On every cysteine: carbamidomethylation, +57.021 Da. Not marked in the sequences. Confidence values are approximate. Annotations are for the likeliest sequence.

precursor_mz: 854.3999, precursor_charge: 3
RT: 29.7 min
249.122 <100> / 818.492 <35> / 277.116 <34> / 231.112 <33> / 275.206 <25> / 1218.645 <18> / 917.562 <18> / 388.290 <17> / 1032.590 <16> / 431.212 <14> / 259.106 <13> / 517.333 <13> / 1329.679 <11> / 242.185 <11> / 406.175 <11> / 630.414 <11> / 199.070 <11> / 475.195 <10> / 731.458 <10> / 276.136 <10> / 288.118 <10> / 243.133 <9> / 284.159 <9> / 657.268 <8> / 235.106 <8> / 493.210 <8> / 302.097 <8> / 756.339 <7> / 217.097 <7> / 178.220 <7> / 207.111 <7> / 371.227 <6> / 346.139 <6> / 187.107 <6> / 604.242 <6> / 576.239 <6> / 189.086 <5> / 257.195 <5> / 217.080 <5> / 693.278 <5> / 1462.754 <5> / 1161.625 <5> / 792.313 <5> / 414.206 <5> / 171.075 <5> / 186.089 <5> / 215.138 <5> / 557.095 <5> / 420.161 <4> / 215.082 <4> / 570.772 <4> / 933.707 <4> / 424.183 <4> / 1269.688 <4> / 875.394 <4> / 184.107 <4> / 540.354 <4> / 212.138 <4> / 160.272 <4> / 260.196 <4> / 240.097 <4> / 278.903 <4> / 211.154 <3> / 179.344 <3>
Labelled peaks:
171.075: int ST-H2O
187.107: int VS
189.086: int ST
199.070: int SE-H2O
207.111: int FS-CO
215.138: int TL
217.080: int SE
217.097: int FS-H2O
235.106: int FS
242.185: int IK
243.133: int LE
249.122: a2
257.195: y2-H2O
259.106: b2-H2O
275.206: y2
276.136: int M[Oxidation]K
277.116: b2
288.118: int SEA
302.097: int GED
371.227: int EIK
388.290: y3
406.175: b3-H2O
424.183: b3
431.212: int STLE
493.210: b4-H2O
517.333: y4
630.414: y5
693.278: b6-H2O
731.458: y6
818.492: y7
917.562: y8
1032.590: y9
1161.625: y10
1218.645: y11
1329.679: y12-NH3
Peptide candidates:
1. EFFSEAM[Oxidation]KNDQGEDVSTLEIKK, probability 99%
Error: -8.8 ppm
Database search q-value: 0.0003
Precursor neutral mass: 2560.178 Da
Residues the ladder does not order: E1-F2, S4-Q11

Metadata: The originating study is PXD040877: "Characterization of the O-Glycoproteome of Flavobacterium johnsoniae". Sample origin: Flavobacterium johnsoniae UW101. The sample: strain: UW101; material: soluble fraction; extract: SDS-PAGE gel bands, trypsin digest. Proteolysis was carried out with trypsin. Recorded on Orbitrap Fusion Lumos.